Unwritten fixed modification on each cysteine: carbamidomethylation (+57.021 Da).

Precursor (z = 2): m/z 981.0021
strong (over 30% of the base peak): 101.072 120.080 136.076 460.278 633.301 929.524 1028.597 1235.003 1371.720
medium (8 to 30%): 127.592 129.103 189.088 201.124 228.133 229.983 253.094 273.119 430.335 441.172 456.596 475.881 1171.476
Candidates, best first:
- STNSSLDDLVNELLALEK (probable)
Mods: none | Chemical formula: C83H141N21O33 | Calculated mass: 1960.0001 Da | Precursor error: -5.3 ppm | Intensity explained: 43% | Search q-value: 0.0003 | Observed mass: 1959.990 Da | Order taken from the database: S1-T2, N3-L6, D7-L9, N11-L14, A15-K18
Peak labels: 129.103 = y1-H2O, 189.088 = b2, 460.278 = y4, 929.524 = y8, 1028.597 = y9, 1371.720 = y12

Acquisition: Sample organism: Trypanosoma brucei. Sample details: material: cells; time: bloodstream form. Digestion: trypsin. Source instrument: Q Exactive. Note that fragments of known charge are reported as if singly charged.